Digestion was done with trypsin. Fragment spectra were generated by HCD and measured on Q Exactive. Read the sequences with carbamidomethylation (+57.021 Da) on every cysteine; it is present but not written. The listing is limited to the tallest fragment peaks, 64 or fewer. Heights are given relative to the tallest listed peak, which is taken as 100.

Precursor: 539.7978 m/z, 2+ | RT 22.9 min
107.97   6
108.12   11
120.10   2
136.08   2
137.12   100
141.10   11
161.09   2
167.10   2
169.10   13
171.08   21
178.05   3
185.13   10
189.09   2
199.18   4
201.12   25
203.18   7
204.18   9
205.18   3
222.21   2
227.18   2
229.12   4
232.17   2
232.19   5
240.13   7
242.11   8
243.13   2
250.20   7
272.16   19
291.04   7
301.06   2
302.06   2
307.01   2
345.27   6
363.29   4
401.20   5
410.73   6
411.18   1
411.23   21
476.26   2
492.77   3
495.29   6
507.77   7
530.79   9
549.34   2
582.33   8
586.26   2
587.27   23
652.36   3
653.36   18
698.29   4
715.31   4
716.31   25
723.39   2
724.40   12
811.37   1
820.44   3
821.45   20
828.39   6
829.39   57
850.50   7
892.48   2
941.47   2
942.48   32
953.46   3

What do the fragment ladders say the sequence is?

Precursor neutral mass is 1077.581 Da (m/z 539.7978, charge state 2+).

y ions: C-terminus first, starting mass water plus a proton (19.018):
y1 185.13: +166.11 = R(+10.01)
y2 272.16: +87.03 = S
y3 401.20: +129.04 = E
y? 587.27: +186.07 = a gap (could be W, or A + D, or E + G, in either order)
y? 716.31: +129.04 = E
y? 829.39: +113.08 = L/I
y? 942.48: +113.09 = L/I
Last y ion to MH+: 136.11 = K(+8.01)

Series: b; read from: N-terminus; start: a proton (1.007):
b? 250.20: +249.19 = unidentified residues
b? 363.29: +113.09 = L/I

What the steps support is K(+8)LLE<gap 186.07>ESR(+10); they leave the rest open. L = Leu or Ile.

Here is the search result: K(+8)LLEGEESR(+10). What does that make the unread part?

Gap 186.07 -> GE (186.064)
The whole peptide comes to 1077.579 Da, against 1077.581 measured.

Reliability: 99%
Ions assigned: 185.13 y1 | 222.21 a2 | 232.19 b2-H2O | 250.20 b2 | 272.16 y2 | 345.27 b3-H2O | 363.29 b3 | 401.20 y3 | 530.79 p-H2O 2+ | 587.27 y5 | 698.29 y6-H2O | 716.31 y6 | 829.39 y7 | 942.48 y8